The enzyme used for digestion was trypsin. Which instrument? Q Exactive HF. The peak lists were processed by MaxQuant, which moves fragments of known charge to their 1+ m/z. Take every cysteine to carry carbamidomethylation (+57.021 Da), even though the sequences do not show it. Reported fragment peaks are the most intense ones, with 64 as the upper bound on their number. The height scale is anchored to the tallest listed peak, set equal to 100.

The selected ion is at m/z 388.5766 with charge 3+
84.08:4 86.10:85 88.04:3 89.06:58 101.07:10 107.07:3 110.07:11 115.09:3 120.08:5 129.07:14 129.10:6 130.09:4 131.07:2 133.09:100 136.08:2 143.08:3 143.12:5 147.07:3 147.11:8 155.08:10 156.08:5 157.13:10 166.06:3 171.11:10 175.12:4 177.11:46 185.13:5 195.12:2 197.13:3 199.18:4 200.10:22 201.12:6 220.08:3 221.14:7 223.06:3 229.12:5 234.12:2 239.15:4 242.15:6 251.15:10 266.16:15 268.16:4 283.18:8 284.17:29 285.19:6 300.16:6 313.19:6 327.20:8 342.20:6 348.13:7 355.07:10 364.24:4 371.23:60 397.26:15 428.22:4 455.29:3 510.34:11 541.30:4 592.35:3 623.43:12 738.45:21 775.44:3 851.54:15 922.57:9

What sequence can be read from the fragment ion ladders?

Taking the precursor at m/z 388.5766 with its charge of 3+, we get a neutral mass of 1162.708 Da.

y-ion series, C-terminus onward, starting at 19.018 (water plus a proton):
y1 147.11: +128.09 = K
y2 284.17: +137.06 = H
y3 397.26: +113.09 = L/I
y4 510.34: +113.08 = L/I
y5 623.43: +113.09 = L/I
y6 738.45: +115.02 = D
y7 851.54: +113.09 = L/I
y8 922.57: +71.03 = A
End of the y ladder to MH+: 241.15 = a gap (could be L/I + Q, in either order)

b ladder from the N-terminus, baseline proton = 1.007:
b2 171.11: +170.10 = a gap (could be A + V, or G + L/I, in either order)
b3 242.15: +71.04 = A
b4 313.19: +71.04 = A
b6 541.30: +228.11 = a gap (could be D + L/I, or E + V, or M + P, in either order)

That gives [gap 170.10]AALDLLLHK; these steps do not settle the rest. L = Leu or Ile.

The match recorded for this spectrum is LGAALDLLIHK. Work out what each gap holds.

170.10: LG, 170.106 by calculation
The whole peptide comes to 1162.707 Da, against 1162.708 measured.

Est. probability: 0.99
Ions assigned: 86.10 is L/I immonium; 284.17 is y2; 200.10 is int(GAA); 738.45 is y6; 397.26 is y3; 851.54 is y7; 266.16 is y2-H2O; 623.43 is y5; 510.34 is y4; 110.07 is H immonium; 171.11 is b2; 922.57 is y8; 147.11 is y1; 342.20 is int(LDL); 242.15 is b3; 129.10 is y1-H2O; 285.19 is a4; 313.19 is b4; 300.16 is int(ALD); 143.12 is a2; 84.08 is K-NH3 immonium; 364.24 is int(LIH); 130.09 is y1-NH3; 541.30 is b6; 88.04 is D immonium; 455.29 is int(LDLL)